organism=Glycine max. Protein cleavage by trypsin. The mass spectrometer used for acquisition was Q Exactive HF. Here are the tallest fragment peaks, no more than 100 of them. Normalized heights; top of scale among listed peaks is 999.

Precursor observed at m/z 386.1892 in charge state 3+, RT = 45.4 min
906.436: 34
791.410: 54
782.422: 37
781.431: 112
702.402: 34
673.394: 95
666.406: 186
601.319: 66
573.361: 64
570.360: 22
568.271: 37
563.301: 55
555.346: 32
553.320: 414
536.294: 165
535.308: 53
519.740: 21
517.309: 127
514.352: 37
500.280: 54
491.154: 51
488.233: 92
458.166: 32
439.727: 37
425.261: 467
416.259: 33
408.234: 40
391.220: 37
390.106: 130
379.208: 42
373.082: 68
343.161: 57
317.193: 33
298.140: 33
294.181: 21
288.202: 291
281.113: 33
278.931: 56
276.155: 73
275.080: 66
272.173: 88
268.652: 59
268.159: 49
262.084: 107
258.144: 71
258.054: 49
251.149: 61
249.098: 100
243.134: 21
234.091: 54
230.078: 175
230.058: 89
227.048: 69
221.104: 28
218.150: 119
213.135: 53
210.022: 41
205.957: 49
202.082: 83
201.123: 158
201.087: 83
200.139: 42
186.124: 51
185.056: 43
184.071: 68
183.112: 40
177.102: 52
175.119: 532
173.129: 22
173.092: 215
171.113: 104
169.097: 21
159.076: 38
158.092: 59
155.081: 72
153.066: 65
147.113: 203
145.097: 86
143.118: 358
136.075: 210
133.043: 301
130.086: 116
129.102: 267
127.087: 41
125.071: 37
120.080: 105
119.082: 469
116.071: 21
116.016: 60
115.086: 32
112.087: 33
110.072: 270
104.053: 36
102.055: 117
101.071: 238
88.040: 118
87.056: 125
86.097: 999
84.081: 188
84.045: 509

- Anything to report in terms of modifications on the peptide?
  Yes. To report: carbamidomethylation on C2.

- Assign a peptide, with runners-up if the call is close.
  TC(+57.02)NDIQHLR, probability 99%

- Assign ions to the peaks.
  Q-NH3 immonium 84.045 | L/I immonium 86.097 | N immonium 87.056 | D immonium 88.040 | Q immonium 101.071 | H immonium 110.072 | R-NH3 immonium 112.087 | C(cam) immonium 133.043 | y1-NH3 158.092 | y1 175.119 | y3²⁺ 213.135 | a2 234.091 | b2 262.084 | y4-NH3²⁺ 268.652 | y2 288.202 | int NDI 343.161 | int IQH 379.208 | int C(+57.02)ND 390.106 | y6²⁺ 391.220 | y3-NH3 408.234 | y3 425.261 | y7-NH3²⁺ 439.727 | b4 491.154 | y8-NH3²⁺ 519.740 | y4-H2O 535.308 | y4-NH3 536.294 | y4 553.320 | y5 666.406 | y6 781.431

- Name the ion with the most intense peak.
  At m/z 86.097: L/I immonium, corresponding to the immonium ion of leucine or isoleucine.

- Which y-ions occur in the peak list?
  y1, y2, y3, y4, y5 and y6.

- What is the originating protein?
  Dual specificity protein phosphatase 4 (LOC100804010, I1NHQ7), residues 146 to 154; it is shared, with other genes numbering 2.